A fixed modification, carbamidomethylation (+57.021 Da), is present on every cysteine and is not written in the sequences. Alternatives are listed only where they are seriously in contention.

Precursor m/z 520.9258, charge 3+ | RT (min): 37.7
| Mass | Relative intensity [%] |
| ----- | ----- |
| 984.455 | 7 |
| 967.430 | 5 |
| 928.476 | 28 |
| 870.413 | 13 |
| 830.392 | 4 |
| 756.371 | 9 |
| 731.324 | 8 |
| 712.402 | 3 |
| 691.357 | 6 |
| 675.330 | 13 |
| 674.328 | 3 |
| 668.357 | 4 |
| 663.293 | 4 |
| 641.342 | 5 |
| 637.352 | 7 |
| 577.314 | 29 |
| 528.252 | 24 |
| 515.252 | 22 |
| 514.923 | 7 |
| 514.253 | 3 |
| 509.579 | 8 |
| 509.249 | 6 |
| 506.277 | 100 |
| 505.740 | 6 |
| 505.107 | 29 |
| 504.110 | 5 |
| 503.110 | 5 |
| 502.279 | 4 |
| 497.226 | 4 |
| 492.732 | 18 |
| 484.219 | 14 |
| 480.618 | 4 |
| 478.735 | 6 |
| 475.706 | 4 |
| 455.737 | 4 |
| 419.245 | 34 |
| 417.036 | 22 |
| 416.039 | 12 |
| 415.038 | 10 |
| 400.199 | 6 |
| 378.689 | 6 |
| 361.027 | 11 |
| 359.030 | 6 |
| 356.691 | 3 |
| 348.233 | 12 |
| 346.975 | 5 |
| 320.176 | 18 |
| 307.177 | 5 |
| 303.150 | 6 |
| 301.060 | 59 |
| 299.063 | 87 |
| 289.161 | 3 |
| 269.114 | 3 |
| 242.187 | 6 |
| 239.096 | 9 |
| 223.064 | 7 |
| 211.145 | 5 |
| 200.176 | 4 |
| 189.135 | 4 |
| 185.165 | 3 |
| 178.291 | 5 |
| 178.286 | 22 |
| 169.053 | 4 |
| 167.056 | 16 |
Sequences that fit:
1. YVHQLDNNASVMR(me) (high, 90%)
Mods: methylation on R13
Formula: C66H105N21O21S
Error: +2.6 ppm
Matched intensity: 39%
Bond coverage: 9 of 12
Species: Escherichia coli
Neutral mass: 1559.756 Da
Order not fixed by the main ion series: Y1-H3, Q4-L5
Labelled peaks: 189.135 is y1 | 289.161 is y5++ | 303.150 is y2-NH3 | 320.176 is y2 | 378.689 is b6++ | 400.199 is b3 | 419.245 is y3 | 484.219 is b8-NH3++ | 492.732 is b8++ | 506.277 is y4 | 514.923 is precursor-H2O+++ | 515.252 is precursor-NH3+++ | 577.314 is y5 | 641.342 is b5 | 674.328 is y6-NH3 | 691.357 is y6 | 756.371 is b6 | 870.413 is b7 | 967.430 is b8-NH3 | 984.455 is b8

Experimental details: The sample derives from Escherichia coli. Experimental condition: fraction: peptide SEC fraction 11. Protease: trypsin. Peptides were fragmented with HCD and the spectra were recorded on Orbitrap Fusion Lumos.